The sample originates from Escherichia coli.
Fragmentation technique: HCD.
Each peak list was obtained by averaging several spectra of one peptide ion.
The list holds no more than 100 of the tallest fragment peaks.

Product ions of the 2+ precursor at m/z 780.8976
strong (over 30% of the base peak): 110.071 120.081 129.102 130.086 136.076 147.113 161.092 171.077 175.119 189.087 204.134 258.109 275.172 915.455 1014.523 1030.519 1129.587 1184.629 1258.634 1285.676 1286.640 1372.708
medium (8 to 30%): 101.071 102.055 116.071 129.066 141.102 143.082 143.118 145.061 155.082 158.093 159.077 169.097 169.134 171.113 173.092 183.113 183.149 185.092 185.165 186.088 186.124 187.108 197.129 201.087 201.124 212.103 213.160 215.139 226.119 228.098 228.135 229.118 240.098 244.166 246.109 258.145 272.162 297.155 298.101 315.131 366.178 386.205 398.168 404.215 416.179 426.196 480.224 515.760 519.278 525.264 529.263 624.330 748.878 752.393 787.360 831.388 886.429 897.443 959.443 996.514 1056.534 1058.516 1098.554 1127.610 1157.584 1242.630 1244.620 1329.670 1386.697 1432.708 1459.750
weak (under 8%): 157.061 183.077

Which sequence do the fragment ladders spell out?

The 2+ precursor ion, m/z 780.8976, has neutral mass 1559.781 Da.

Take water plus a proton (19.018) as the start and read the y series from the C-terminus:
y1 147.113: +128.095 = K
y2 204.134: +57.021 = G
y3 275.172: +71.038 = A
y4 426.196: +151.024 = E(+21.98)
y5 525.264: +99.068 = V
y6 624.330: +99.066 = V
y7 752.393: +128.063 = Q
y8 915.455: +163.062 = Y
y9 1014.523: +99.068 = V
y10 1127.610: +113.087 = L/I
y11 1184.629: +57.019 = G
y12 1285.676: +101.047 = T
y13 1372.708: +87.032 = S
y14 1459.750: +87.042 = S
Subtract the last y ion from the whole peptide (MH+): 101.04 = T

Match = TSSTGLVYQVVE[+21.9819]AGK, mass (calc.) = 1559.781 Da. Caveat: nothing in these steps tells L from I.

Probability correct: 0.99
Assignments: 101.071: immonium Q, 129.066: int AG, 129.102: y1-H2O, 130.086: y1-NH3, 136.076: immonium Y, 143.118: int GL-CO, 147.113: y1, 159.077: int TG, 161.092: a2, 171.077: b2-H2O, 171.113: int GL, 185.165: int LV-CO, 186.124: y2-H2O, 187.108: y2-NH3, 189.087: b2, 204.134: y2, 213.160: int LV, 228.098: int STG-H2O, 228.135: int QV, 246.109: int STG, 258.109: b3-H2O, 258.145: y3-NH3, 272.162: int TGL, 275.172: y3, 416.179: b5-H2O, 426.196: y4, 525.264: y5, 529.263: b6-H2O, 624.330: y6, 752.393: y7, 897.443: y8-H2O, 915.455: y8, 996.514: y9-H2O, 1014.523: y9, 1127.610: y10, 1184.629: y11, 1285.676: y12, 1372.708: y13, 1459.750: y14